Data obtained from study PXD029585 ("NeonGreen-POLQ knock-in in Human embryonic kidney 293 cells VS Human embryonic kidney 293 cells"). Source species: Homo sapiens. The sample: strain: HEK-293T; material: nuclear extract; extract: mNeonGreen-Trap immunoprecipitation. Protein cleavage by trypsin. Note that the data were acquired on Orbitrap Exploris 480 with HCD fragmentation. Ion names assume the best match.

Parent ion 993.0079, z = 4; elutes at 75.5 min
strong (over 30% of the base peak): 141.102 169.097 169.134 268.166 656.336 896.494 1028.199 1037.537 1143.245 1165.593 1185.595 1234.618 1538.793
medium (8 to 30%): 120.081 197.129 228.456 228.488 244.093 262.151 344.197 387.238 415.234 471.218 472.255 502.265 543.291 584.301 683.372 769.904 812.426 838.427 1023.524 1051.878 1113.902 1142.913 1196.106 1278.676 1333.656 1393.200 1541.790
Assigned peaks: -
Best candidate: no reliable match
Neutral mass: 3968.002 Da